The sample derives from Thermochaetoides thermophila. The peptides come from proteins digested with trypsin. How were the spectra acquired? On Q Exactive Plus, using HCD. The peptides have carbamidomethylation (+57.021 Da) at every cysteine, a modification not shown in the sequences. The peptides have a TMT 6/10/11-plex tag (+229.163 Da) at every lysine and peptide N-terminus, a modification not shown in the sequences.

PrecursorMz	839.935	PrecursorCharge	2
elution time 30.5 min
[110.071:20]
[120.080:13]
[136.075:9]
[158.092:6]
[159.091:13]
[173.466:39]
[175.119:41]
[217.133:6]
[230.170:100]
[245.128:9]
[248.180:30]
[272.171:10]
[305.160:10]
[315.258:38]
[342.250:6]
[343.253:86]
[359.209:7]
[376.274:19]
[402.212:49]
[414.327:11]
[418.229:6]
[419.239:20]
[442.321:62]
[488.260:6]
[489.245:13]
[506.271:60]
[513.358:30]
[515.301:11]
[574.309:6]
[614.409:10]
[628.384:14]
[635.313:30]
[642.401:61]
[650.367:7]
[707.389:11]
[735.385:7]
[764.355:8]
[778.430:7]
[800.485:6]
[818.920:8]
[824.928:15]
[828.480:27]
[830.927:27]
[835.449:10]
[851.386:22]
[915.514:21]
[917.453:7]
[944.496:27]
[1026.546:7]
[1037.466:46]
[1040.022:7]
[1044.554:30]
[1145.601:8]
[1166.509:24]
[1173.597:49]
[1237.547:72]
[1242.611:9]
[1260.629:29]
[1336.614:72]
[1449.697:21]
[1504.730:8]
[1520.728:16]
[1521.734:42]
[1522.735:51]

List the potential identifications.
  LVAEWSEESPFR 99%

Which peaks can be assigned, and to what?
120.080 is immonium F; 158.092 is y1-NH3; 159.091 is immonium W; 175.119 is y1; 217.133 is PF-CO internal; 230.170 is cleaved tag; 245.128 is PF internal; 305.160 is y2-NH3; 315.258 is a1; 343.253 is b1; 402.212 is y3-NH3; 414.327 is a2; 419.239 is y3; 442.321 is b2; 488.260 is y4-H2O; 489.245 is y4-NH3; 506.271 is y4; 513.358 is b3; 614.409 is a4; 635.313 is y5; 642.401 is b4; 764.355 is y6; 800.485 is a5; 828.480 is b5; 830.927 is precursor-H2O^2; 851.386 is y7; 915.514 is b6; 1026.546 is b7-H2O; 1037.466 is y8; 1044.554 is b7; 1145.601 is a8; 1166.509 is y9; 1173.597 is b8; 1237.547 is y10; 1242.611 is b9-H2O; 1260.629 is b9; 1336.614 is y11

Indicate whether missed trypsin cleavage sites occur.
No, none.

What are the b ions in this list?
b1, b2, b3, b4, b5, b6, b7, b8 and b9.

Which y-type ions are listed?
y1, y3, y4, y5, y6, y7, y8, y9, y10 and y11.